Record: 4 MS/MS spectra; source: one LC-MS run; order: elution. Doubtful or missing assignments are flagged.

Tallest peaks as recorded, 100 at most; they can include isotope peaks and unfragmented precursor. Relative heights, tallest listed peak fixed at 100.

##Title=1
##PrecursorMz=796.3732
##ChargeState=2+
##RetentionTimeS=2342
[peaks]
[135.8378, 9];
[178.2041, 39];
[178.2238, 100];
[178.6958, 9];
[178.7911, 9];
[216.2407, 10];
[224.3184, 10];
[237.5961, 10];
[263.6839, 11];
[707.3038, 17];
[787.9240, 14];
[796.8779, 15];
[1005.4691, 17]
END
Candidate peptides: {"SQEK[GG]ANLGENMEK": 0.60}
Peak labels: 707.3038: y6+, 1005.4691: y9+

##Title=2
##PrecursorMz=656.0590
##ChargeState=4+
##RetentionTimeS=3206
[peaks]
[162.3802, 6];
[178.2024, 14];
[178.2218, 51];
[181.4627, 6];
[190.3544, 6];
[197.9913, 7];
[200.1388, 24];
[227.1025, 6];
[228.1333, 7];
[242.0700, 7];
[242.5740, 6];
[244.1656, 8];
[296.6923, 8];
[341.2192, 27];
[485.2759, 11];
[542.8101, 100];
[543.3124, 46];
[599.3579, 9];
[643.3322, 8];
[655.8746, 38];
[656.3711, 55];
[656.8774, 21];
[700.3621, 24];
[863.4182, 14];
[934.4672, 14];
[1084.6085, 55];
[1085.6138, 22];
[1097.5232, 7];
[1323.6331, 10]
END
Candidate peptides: {"VGEVC[Carbamidomethyl]HITC[Carbamidomethyl]K[GG]PEYAYGSAGSPPK": 0.90}
Peak labels: 244.1656: y2+, 341.2192: y3+, 485.2759: y5+, 643.3322: y7+, 700.3621: y8+, 863.4182: y9+, 934.4672: y10+, 1097.5232: y11+, 1323.6331: y13+

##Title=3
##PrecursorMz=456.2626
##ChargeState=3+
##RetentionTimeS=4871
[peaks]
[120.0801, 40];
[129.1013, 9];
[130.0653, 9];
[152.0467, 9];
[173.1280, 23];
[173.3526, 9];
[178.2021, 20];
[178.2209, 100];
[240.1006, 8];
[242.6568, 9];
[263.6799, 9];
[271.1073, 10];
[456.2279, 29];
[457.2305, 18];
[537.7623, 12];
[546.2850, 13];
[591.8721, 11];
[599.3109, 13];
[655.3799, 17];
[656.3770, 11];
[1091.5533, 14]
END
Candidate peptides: {"GK[GG]GELLTFFLK": 0.60}
Peak labels: 120.0801: imm. F, 129.1013: y1-H2O+, 599.3109: b5+, 655.3799: y5+

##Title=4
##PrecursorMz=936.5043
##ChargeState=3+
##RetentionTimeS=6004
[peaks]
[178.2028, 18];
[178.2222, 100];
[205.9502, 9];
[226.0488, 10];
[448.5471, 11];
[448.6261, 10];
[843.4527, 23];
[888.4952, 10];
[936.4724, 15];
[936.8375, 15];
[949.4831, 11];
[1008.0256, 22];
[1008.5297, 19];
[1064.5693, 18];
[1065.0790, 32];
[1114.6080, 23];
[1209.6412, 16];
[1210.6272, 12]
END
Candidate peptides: {"[Gln->pyro-Glu]-QNK[GG]LVLSLEPLEHPLISSPSFFSK": 0.60}
Peak labels: 843.4527: y15++, 1008.0256: y18++, 1008.5297: y18++ M+1, 1064.5693: y19++, 1065.0790: y19++ M+1, 1209.6412: y11+

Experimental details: The sample is from Homo sapiens. Conditions of this sample: strain: HEK293T; material: cells; genotype: mysterin RING finger mutant (H4014N) overexpression; extract: K-ε-GG ubiquitin remnant peptide enrichment. Cleaved with trypsin. Acquisition details: instrument Orbitrap Fusion Lumos, fragmentation HCD.